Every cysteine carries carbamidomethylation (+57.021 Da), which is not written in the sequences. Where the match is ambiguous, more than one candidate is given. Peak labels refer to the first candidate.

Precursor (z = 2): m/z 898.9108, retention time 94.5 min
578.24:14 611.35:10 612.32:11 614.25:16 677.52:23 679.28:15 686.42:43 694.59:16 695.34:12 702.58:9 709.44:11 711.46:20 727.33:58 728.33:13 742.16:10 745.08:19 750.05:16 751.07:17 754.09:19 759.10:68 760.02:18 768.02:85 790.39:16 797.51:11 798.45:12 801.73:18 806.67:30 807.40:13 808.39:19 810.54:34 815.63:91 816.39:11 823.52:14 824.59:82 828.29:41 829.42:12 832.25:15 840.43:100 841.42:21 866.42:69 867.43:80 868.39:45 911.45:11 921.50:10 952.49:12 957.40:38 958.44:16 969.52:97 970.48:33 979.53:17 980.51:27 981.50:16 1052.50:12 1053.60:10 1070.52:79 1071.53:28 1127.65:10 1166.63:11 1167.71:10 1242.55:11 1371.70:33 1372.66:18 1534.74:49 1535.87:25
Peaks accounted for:
b5 614.25
b12²⁺ 686.42
b6-H2O 709.44
y6 or b6 727.33
b13²⁺ 768.02
b7-NH3 823.52
b14²⁺ 824.59
y7 828.29
y7 M+1 829.42
b7 840.43
b7 M+1 841.42
b8-NH3 952.49
y8 957.40
y8 M+1 958.44
b8 969.52
b8 M+1 970.48
b9-H2O or y9-H2O 1052.50
y9 1070.52
y9 M+1 1071.53
b10 1127.65
b11 1242.55
b12 1371.70
b12 M+1 1372.66
b13 1534.74
b13 M+1 1535.87
Peptide matches:
1. NHTNFLLETGDEYLM (99%)
PTMs: none
Formula: C79H117N19O27S
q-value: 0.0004
Protein: Phosphoenolpyruvate-protein phosphotransferase (ptsI, Q600I5)
Residues: 113-127
Observed mass: 1795.807 Da
Cleavage: one end was not made by the enzyme

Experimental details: Species in the dataset: Mesomycoplasma hyopneumoniae 232 and Mycoplasma feriruminatoris. Sample details: strain: 232; material: cells; medium: Hayflick medium without glucose with 0.5% sodium pyruvate; time: 48 h growth. Digestion was done with trypsin. Instrument and fragmentation method: LTQ Orbitrap Velos, CID. Expect fragment mass errors of up to 0.5 m/z.